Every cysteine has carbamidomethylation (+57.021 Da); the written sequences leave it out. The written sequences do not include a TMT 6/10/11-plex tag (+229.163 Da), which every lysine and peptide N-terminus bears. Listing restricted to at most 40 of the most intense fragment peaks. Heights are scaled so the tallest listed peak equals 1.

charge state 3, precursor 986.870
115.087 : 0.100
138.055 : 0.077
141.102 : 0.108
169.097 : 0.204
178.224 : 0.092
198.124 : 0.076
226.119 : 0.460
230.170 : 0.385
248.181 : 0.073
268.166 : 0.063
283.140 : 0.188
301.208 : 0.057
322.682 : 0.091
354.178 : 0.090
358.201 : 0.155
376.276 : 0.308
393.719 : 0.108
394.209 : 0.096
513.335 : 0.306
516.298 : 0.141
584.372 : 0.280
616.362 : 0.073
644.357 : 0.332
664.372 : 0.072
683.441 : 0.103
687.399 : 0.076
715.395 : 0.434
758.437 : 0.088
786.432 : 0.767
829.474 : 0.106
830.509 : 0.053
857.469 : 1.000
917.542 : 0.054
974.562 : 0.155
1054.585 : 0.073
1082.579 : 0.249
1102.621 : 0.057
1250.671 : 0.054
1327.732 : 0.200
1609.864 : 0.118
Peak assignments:
376.276 y1 +K
513.335 y2 +H
584.372 y3 +A
683.441 y4 +V
830.509 y5 +F
917.542 y6 +S
974.562 y7 +G
1102.621 y8 +Q
1327.732 y10 +PQ
664.372 y10++
1609.864 y13 +PGQ
301.208 b1 +A
516.298 b3 +SQ
644.357 b4 +Q
715.395 b5 +A
786.432 b6 +A
857.469 b7 +A
1082.579 b9 +PQ
1250.671 b11 +PA
616.362 a4
687.399 a5
758.437 a6
829.474 a7
1054.585 a9
141.102 int AP-CO
169.097 int AP
198.124 int PQ-CO
226.119 int PQ
268.166 int PAV
283.140 int PGQ
354.178 int QPQ
394.209 int APQP
230.170 intact tag
Top hit: ASQQAAAPQPAVPGQPQQGSFVAHK [almost certain, 99%]
Formula: C125[13C]8H210N36[15N]2O38 | Calculated mass: 2957.5877 Da | Explained intensity: 91% | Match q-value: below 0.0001 | Protein match: Zinc finger CCCH domain-containing protein 18 (Zc3h18, Q0P678) | Location: 786-810 | Organism: Mus musculus | Precursor neutral mass: 2957.588 Da | Order not shown by the fragments: S2-Q3, P8-Q9, P10-A11, P13-Q15, P16-Q17

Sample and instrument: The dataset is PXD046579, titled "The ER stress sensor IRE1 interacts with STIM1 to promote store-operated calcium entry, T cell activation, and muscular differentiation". This one is from Mus musculus. Recorded for this sample: strain: mouse embryonic fibroblasts; material: cells; medium: 25 mM glucose medium; extract: Fe-NTA phosphopeptide enrichment; mixed genotypes: IRE1 knockout and IRE1 knockout with IRE1-HA re-expression. Digest: trypsin. How were the spectra acquired? On Orbitrap Fusion Lumos, using HCD.